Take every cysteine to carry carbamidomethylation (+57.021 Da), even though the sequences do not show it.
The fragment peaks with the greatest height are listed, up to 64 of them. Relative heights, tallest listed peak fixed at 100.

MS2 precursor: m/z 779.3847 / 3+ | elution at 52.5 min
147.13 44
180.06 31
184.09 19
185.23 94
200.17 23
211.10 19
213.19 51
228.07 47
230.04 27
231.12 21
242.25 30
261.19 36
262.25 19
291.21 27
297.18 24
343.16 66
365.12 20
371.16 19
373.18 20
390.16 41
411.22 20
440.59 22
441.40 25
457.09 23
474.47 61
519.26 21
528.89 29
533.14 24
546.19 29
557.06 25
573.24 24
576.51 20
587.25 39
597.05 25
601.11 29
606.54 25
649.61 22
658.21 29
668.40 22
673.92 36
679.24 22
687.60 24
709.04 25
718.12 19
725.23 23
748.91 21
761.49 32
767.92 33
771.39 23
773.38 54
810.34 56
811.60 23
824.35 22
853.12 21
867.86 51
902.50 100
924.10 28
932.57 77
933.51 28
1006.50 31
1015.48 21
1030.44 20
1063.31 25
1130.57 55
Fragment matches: 546.19 is y4+; 767.92 is y12++; 824.35 is y13++ +L; 867.86 is y14++ +S; 932.57 is y15++ +E; 213.19 is b2+ +VI; 658.21 is y5-NH3+; 771.39 is y6-NH3+; 185.23 is a2+; 773.38 is p-H2O+++
Putative peptide: VILM(ox)ESLCQQSDKLEHFSR [probable, 90%]
Modified residues: oxidation on M4 | Elemental formula: C99H162N28O33S2 | Error: +0.9 ppm | Share of listed intensity explained: 22% | Cleavages seen: 6 of 18 | Organism: Homo sapiens

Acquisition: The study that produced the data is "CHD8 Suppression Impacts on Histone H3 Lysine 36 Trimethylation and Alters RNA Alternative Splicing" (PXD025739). The sample was sourced from Homo sapiens. Experimental condition: strain: iPSC-derived neural progenitor line GM8330-8; material: nuclear fraction; treatment: CHD8 immunoprecipitation (antibody NB100-60418, C-terminal); extract: co-immunoprecipitate, in-gel trypsin digest. For digestion, trypsin was used. The spectra come from Orbitrap Fusion, and fragmentation was by HCD. Expect fragment mass errors of up to 0.5 m/z.